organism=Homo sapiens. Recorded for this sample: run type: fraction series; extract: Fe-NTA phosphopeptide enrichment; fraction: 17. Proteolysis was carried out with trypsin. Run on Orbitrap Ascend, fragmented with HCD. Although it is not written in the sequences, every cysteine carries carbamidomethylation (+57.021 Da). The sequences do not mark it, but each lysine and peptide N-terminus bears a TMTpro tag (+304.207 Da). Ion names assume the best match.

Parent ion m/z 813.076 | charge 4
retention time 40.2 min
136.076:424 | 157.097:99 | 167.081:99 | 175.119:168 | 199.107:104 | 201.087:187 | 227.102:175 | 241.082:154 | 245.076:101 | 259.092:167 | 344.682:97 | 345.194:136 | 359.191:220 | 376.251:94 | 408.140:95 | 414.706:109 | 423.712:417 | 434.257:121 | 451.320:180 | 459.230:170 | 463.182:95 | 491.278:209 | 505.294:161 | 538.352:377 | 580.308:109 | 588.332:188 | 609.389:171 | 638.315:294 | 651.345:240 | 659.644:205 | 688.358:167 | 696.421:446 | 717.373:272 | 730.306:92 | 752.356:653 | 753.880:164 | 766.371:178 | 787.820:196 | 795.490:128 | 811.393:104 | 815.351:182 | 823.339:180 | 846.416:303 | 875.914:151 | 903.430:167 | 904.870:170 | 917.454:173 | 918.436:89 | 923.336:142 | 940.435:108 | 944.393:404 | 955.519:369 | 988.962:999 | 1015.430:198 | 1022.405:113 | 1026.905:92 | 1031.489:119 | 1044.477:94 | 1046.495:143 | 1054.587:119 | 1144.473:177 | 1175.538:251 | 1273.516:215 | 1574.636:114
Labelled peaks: 175.119 is y_1, 580.308 is y_4, 651.345 is y_5, 766.371 is y_6, 903.430 is y_7, 1031.489 is y_8, 434.257 is b_1, 491.278 is b_2, 638.315 is b_3, 752.356 is b_4, 730.306 is y_12-H3PO4 2+, 1574.636 is y_13-H3PO4, 787.820 is y_13-H3PO4 2+, 823.339 is y_14-H3PO4 2+, 904.870 is y_15-H3PO4 2+, 1026.905 is y_17-H3PO4 2+, 688.358 is b_4-CH4SO, 918.436 is b_6-H2O, 408.140 is YDE internal, 463.182 is PSYD internal, 136.076 is immonium Y
Likeliest peptide: EGM(ox)NPSYDEYADS(ph)DEDQHDAYLER
Est. probability: 99%
Close rivals: none in contention
Chemical formula: C126[13C]7H191N32[15N]2O57PS | Explained intensity: 31% | Bonds covered: 10 of 23 | From protein: FACT complex subunit SSRP1 (SSRP1, Q08945) | Organism: Homo sapiens | Order not shown by the fragments: P5-D16, Y21-E23